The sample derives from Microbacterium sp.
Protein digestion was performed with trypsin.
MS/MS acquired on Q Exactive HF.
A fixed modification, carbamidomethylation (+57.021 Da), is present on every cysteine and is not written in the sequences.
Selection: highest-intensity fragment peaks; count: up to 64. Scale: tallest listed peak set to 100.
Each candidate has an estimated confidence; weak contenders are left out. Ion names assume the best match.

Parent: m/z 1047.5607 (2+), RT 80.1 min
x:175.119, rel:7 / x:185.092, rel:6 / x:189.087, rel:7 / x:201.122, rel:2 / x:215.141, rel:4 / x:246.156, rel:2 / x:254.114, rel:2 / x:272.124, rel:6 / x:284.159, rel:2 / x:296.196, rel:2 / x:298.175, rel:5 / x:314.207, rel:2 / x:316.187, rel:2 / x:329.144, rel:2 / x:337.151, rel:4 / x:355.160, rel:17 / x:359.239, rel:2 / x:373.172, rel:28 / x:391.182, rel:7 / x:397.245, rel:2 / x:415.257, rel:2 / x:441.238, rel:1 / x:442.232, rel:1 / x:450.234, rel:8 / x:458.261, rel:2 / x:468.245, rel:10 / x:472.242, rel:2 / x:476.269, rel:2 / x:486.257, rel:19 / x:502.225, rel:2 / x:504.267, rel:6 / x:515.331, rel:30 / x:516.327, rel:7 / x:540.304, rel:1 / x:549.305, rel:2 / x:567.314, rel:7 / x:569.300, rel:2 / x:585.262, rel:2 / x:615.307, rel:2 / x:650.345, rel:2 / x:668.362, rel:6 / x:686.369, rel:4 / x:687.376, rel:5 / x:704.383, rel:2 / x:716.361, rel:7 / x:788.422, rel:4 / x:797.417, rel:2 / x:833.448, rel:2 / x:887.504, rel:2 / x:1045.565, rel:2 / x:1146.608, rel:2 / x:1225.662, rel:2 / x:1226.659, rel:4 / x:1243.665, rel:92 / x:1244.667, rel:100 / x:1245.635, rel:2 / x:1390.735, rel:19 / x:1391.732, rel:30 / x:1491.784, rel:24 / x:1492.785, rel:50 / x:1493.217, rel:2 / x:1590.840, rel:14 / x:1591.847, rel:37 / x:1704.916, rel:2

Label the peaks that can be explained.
{"y1": 175.119, "b2": 189.087, "int(VT)": 201.122, "int(TI)": 215.141, "y2": 246.156, "b3-H2O": 272.124, "int(TIV-H2O)": 296.196, "int(TTI-H2O)": 298.175, "int(TIV)": 314.207, "int(TTI)": 316.187, "int(GDGV)": 329.144, "y3": 359.239, "b4-H2O": 373.172, "b4": 391.182, "int(TTIV)": 415.257, "a5": 476.269, "b5-H2O": 486.257, "b5": 504.267, "y5": 515.331, "b7-H2O": 686.369, "y7": 687.376, "b7": 704.383, "y8": 788.422, "b8-H2O": 833.448, "y11": 1045.565, "y12": 1146.608, "y13-H2O": 1225.662, "y13": 1243.665, "y13 isotope": 1244.667, "y14": 1390.735, "y14 isotope": 1391.732, "y15": 1491.784, "y16": 1590.840}

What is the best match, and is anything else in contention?
STTTIVTFPTGTVTGDGVIAR
Certainty: very strong

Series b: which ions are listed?
b2, b4, b5 and b7.

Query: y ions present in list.
y1, y2, y3, y5, y7, y8, y11, y12, y13, y14, y15 and y16.